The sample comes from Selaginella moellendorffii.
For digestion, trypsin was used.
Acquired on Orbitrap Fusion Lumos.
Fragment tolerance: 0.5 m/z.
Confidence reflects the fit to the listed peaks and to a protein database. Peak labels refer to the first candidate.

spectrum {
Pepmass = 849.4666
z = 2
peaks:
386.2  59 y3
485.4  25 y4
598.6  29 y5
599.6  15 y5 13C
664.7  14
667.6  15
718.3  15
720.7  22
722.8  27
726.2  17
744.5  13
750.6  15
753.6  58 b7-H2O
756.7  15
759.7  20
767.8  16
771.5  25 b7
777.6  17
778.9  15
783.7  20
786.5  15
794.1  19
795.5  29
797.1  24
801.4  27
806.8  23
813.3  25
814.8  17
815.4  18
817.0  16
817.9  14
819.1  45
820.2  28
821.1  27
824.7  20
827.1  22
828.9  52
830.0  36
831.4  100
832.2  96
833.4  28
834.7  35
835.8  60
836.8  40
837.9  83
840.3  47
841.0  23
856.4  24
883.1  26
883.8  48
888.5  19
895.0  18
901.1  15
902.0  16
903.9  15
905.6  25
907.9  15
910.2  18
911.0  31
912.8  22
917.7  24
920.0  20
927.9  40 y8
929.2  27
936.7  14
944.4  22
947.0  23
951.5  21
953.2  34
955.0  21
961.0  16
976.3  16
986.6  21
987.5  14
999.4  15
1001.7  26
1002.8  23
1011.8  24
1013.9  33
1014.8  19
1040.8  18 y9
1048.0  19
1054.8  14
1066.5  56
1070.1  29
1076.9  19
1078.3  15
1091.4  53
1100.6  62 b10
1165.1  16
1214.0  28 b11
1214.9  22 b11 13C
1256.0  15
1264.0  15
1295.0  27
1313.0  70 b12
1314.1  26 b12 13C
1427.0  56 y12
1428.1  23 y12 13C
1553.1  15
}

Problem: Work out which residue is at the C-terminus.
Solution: Residue: arginine (R).

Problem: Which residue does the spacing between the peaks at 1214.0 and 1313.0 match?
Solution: The two peaks differ by 99.0; this matches valine (V), residue mass 99.1.

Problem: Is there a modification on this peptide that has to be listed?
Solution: No, nothing to report.

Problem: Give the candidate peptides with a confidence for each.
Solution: GTIEWAISELIVNPR 0.99

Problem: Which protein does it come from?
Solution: Uncharacterized protein CYP781B1 (CYP781B1, D8S8K1), residues 251 to 265 (shared; other genes: 1).

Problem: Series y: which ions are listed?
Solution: y3, y4, y5, y8, y9 and y12.

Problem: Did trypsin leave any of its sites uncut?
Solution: No site was missed.